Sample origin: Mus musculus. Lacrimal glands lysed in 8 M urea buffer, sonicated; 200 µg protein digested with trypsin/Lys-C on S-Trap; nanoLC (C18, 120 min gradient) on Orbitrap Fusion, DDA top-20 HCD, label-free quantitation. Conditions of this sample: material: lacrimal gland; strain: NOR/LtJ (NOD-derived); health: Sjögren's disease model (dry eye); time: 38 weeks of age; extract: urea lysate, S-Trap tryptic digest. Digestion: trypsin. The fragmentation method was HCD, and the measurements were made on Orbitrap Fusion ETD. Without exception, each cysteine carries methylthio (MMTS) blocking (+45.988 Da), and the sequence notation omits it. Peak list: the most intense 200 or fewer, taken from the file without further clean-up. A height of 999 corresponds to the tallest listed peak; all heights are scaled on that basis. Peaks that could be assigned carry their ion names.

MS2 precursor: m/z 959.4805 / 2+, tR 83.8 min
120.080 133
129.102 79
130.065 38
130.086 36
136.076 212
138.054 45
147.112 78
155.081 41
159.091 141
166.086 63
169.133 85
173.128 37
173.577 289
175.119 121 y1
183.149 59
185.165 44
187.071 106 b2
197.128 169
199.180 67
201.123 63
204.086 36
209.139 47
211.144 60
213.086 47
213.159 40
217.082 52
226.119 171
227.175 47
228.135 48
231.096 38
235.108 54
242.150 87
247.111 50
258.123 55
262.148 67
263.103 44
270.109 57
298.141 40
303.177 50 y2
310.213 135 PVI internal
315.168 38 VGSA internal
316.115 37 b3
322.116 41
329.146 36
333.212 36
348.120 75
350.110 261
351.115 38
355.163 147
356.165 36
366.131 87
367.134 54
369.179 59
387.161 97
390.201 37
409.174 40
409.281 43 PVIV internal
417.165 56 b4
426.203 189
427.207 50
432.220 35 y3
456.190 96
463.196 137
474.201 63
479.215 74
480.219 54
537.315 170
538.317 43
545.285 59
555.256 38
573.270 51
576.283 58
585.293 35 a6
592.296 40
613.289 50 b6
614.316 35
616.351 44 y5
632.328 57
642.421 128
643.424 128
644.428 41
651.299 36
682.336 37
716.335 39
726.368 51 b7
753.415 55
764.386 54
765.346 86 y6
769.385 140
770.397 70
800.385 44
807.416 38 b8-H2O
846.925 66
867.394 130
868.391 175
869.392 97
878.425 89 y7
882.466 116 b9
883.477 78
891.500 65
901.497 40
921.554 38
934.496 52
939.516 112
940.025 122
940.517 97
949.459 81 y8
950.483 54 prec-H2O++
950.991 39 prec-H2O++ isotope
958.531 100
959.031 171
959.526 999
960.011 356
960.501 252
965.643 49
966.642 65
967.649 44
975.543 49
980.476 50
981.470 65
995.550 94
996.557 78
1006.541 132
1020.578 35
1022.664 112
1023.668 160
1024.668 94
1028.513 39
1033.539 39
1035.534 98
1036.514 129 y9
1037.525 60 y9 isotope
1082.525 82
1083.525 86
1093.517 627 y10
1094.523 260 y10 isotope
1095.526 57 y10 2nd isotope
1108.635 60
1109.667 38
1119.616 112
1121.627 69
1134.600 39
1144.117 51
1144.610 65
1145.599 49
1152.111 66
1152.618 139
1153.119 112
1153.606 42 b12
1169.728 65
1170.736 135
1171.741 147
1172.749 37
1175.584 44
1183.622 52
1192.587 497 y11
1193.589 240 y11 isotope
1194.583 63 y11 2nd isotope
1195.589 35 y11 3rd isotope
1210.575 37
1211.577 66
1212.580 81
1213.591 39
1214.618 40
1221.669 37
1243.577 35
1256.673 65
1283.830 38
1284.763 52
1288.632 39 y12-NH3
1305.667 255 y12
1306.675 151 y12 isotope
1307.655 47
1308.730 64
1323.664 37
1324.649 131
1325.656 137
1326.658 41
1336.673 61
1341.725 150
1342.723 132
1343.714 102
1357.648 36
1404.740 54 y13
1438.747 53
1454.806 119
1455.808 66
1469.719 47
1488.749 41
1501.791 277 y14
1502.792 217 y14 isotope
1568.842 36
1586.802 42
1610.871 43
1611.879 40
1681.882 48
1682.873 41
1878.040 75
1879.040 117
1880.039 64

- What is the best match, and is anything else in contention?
  GEETPVIVGSALCALEQR
How sure: 90%

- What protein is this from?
  Elongation factor Tu, mitochondrial (Tufm, Q8BFR5), residues 210 to 227.

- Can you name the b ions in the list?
  b2, b3, b4, b6, b7, b9 and b12.

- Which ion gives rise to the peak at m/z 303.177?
  The peak at m/z 303.177 is assigned to y2, which represents the last 2 residues (QR), charge 1+.

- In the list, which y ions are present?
  y1, y2, y3, y5, y6, y7, y8, y9, y10, y11, y12, y13 and y14.